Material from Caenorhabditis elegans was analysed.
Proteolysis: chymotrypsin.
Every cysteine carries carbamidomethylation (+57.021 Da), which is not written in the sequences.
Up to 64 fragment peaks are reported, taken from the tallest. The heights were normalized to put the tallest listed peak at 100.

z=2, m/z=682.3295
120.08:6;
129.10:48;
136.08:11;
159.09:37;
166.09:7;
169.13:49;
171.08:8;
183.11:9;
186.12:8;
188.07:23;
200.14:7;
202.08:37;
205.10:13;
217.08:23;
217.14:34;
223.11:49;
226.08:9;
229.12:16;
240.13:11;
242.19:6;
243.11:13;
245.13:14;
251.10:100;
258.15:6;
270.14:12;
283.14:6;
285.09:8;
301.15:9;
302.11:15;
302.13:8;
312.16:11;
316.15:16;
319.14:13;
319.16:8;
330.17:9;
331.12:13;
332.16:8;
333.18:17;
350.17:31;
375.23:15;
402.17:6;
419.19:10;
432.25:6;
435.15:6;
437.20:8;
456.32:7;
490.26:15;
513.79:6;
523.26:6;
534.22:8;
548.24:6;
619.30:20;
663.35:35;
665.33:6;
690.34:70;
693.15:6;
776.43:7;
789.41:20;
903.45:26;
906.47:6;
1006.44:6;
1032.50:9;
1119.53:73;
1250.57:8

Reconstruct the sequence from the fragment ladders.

The 2+ precursor ion, m/z 682.3295, has neutral mass 1362.644 Da.

For the y series, read from the C-terminus and start from water plus a proton (19.018):
y? 375.23: +356.21 = an unresolved gap
y? 490.26: +115.03 = D
y? 619.30: +129.04 = E
y? 690.34: +71.04 = A
y? 789.41: +99.07 = V
y? 903.45: +114.04 = N
y? 1032.50: +129.05 = E
y? 1119.53: +87.03 = S
y? 1250.57: +131.04 = M
Last y -> MH+ (whole peptide): 113.08 = L/I

The b-ion series, read from the N-terminus, with a start of 1.007 (one proton):
b2 245.13: +244.12 = possibly F + P, or L/I + M (order not shown)
b3 332.16: +87.03 = S

Partial sequence: LMSENVAED<356.21>. Any L could be I.

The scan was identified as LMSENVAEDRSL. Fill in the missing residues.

- RSL: calculated 356.217, observed 356.21
The whole peptide comes to 1362.645 Da, against 1362.644 measured.

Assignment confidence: very strong, 99%
Ions assigned:
mz,ion
375.23,y3 +RSL
490.26,y4 +D
619.30,y5 +E
690.34,y6 +A
789.41,y7 +V
903.45,y8 +N
1032.50,y9 +E
1119.53,y10 +S
1250.57,y11 +M
245.13,b2 +LM
332.16,b3 +S
217.14,a2
331.12,int. SEN